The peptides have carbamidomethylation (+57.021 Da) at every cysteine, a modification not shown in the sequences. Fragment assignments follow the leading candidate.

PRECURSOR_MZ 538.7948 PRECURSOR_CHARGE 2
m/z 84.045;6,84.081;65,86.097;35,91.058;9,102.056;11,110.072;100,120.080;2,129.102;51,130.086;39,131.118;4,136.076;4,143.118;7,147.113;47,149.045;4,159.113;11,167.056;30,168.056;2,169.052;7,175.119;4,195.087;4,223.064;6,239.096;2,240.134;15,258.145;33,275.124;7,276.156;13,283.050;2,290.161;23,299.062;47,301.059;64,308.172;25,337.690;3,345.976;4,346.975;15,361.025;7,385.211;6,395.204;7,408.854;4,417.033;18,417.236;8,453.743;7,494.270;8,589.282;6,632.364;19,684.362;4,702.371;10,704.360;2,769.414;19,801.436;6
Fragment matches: {"y1": 147.113, "y2": 276.156, "y6": 632.364, "y7": 769.414, "y7++": 385.211, "y8++": 453.743, "b3": 308.172, "b6": 589.282, "b7": 702.371, "b8": 801.436, "y1-H2O": 129.102, "y1-NH3": 130.086, "y2-H2O": 258.145, "b3-H2O": 290.161, "b7-H2O": 684.362, "a2": 143.118, "internal HG": 195.087, "internal HH": 275.124, "internal HGSL": 395.204, "E-H2O immonium": 84.045, "K-NH3 immonium": 84.081, "L/I immonium": 86.097, "E immonium": 102.056, "H immonium": 110.072}
Interpretation: GLHHGSLVEK
Match confidence: firm
Alternative assignments: -
PTMs: none
Elemental formula: C47H77N15O14
Theoretical neutral mass: 1075.5774 Da
Precursor mass error: -2.2 ppm
Explained intensity: 66%

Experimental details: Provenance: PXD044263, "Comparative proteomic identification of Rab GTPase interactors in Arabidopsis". The sample under study is from Arabidopsis thaliana. Sample conditions: strain: Col-0; material: roots; treatment: naphthyl acetic acid; dose: 5 µM; time: 3 days after treatment (17 days growth); medium: 0.3x Murashige and Skoog, 1% sucrose, liquid; extract: anti-GFP co-immunoprecipitation of crosslinked microsomes. Digestion protease: trypsin. Run on Q Exactive.